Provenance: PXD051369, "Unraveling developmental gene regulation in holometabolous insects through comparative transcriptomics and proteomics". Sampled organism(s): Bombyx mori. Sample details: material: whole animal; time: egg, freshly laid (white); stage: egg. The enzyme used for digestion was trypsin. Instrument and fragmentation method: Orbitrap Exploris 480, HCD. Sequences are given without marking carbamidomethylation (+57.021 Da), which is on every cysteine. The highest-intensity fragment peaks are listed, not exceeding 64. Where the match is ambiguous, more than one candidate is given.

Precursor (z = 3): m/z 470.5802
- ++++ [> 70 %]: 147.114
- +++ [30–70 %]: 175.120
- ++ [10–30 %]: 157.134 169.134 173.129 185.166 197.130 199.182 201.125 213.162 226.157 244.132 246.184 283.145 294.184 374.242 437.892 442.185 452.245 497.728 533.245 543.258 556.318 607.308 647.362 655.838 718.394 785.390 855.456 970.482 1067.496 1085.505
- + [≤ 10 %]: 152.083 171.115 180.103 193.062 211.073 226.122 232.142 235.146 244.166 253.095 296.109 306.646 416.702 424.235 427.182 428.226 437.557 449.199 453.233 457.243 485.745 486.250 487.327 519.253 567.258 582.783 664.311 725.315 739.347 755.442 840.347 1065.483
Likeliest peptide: VPKN[Deamidated]DHACLGAVK
Match confidence: 0.99
Modified residues: deamidation on N4
Elemental formula: C60H100N18O19S
Monoisotopic mass: 1408.7133 Da
Mass error: +3.9 ppm
Measured neutral mass: 1408.719 Da
Stretches of unproven order: G10-A11
Peak labels: y1 at 147.114, y10++ at 543.258, y11++ at 607.308, y7 at 718.394, internal PK at 226.157, y6 at 647.362, a2 at 169.134, y10 at 1085.505, y2 at 246.184, y12++ at 655.838, b2 at 197.130, y12+++ 13C at 437.892, y8 at 855.456, y9 at 970.482, internal KN[Deamidated] at 244.132, y4 at 374.242, y10-H2O at 1067.496, y5 at 487.327, internal DH at 253.095, y8++ at 428.226, y12+++ at 437.557, internal PKN[Deamidated]DHA at 664.311, y9++ 13C at 486.250, y9++ at 485.745, internal LG at 171.115, b11++ at 582.783, y5++ at 244.166